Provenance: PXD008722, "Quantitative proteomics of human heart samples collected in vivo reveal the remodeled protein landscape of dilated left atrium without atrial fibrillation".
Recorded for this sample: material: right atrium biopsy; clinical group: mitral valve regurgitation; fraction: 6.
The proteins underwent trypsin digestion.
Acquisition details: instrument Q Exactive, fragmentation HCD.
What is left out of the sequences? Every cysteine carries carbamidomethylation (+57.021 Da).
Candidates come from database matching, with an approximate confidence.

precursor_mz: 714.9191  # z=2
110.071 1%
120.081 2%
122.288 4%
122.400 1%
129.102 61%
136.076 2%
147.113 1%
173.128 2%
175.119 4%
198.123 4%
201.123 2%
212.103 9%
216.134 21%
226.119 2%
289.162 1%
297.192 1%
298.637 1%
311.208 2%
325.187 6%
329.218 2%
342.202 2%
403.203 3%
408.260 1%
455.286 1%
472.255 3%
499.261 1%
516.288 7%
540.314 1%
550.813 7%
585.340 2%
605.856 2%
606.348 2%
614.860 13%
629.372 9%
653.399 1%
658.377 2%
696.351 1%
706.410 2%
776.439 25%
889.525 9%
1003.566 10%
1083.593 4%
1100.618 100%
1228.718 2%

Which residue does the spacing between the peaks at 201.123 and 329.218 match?
Between the peaks lies a gap of 128.095, matching lysine (K), for which the residue mass is 128.095.

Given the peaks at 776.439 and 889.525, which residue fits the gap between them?
The residue matching the gap of 113.086 is leucine or isoleucine (L/I), residue mass 113.084.

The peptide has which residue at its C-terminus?
The residue is arginine (R).

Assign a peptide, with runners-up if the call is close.
LSKPNIFILNNR
Conf.: 99%

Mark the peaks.
y(9) at 1100.618; y(6) at 776.439; int(SK) at 216.134; y(10)++ at 614.860; y(8) at 1003.566; int(PN) at 212.103; y(7) at 889.525; y(5) at 629.372; y(9)++ at 550.813; y(4) at 516.288; int(PNI) at 325.187; y(9)-NH3 at 1083.593; int(SK-H2O) at 198.123; y(1) at 175.119; y(3) at 403.203; int(PNIF) at 472.255; y(10)-NH3++ at 606.348; y(11)++ at 658.377; int(PNIFI) at 585.340; a(2) at 173.128; b(2) at 201.123; b(3) at 329.218; y(10) at 1228.718; b(3)-H2O at 311.208; parent-NH3++ at 706.410; imm F at 120.081; b(5) at 540.314; b(6) at 653.399; y(2) at 289.162; b(4)-H2O at 408.260; y(4)-NH3 at 499.261

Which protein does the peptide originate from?
Mitofusin-1 (MFN1, Q8IWA4), residues 227 to 238.

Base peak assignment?
The ion y(9) gives the peak at m/z 1100.618; it corresponds to the last 9 residues (PNIFILNNR), charge 1+.

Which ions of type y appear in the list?
y1, y2, y3, y4, y5, y6, y7, y8, y9, y10 and y11.